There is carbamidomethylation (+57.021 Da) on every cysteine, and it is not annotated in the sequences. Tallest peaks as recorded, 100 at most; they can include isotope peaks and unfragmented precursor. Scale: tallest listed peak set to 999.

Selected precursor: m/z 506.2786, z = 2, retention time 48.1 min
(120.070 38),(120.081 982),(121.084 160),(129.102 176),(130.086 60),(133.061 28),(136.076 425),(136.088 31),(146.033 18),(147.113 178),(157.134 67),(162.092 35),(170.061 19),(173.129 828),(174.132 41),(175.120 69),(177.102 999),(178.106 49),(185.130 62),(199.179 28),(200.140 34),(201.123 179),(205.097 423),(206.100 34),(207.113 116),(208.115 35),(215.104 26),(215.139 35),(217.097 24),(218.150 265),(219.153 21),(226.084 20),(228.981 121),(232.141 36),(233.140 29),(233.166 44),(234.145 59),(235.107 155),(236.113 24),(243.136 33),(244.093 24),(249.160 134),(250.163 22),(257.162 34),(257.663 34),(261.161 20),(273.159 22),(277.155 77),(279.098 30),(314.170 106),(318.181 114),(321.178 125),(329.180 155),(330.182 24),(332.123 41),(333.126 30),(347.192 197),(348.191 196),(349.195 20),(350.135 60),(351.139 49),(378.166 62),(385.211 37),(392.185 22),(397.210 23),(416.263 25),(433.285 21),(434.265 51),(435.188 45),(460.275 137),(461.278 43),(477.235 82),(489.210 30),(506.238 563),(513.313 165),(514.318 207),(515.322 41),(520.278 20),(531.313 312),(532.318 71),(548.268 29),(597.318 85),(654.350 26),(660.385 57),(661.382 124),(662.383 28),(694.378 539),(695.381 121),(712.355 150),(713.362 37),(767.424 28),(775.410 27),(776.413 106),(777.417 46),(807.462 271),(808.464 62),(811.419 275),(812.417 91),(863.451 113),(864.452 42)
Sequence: GFLYAIEAK
Est. probability: 99%
Molecular formula: C49H74N10O13; Theoretical neutral mass: 1010.5437 Da; Mass error: -1.0 ppm; Bonds covered: 7 of 8; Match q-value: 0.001; Observed mass: 1010.543 Da; Order taken from the database: G1-F2
Identified fragments: 147.113 [y1], 218.150 [y2], 347.192 [y3], 460.275 [y4], 531.313 [y5], 694.378 [y6], 807.462 [y7], 205.097 [b2], 318.181 [b3], 129.102 [y1-H2O], 130.086 [y1-NH3], 200.140 [y2-H2O], 201.123 [y2-NH3], 329.180 [y3-H2O], 177.102 [a2], 157.134 [int AI-CO], 185.130 [int AI], 207.113 [int YA-CO], 233.166 [int FL-CO], 235.107 [int YA], 249.160 [int LY-CO], 261.161 [int FL], 277.155 [int LY], 314.170 [int AIE], 348.191 [int LYA], 385.211 [int AIEA], 461.278 [int LYAI], 477.235 [int YAIE], 120.081 [immonium F], 136.076 [immonium Y], 121.084 [immonium F iso1], 178.106 [a2 iso1], 206.100 [b2 iso1], 208.115 [int YA-CO iso1], 219.153 [y2 iso1], 236.113 [int YA iso1], 250.163 [int LY-CO iso1], 330.182 [y3-H2O iso1], 349.195 [int LYA iso1], 532.318 [y5 iso1], 695.381 [y6 iso1], 808.464 [y7 iso1]

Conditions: Experimental condition: organism: Metallosphaera javensis and Candidatus Micrarchaeota ARM-1; material: whole cells; treatment: co-culture with symbiont ARM-1. Cleaved with trypsin. Instrument = Orbitrap Exploris 480; fragmentation = HCD.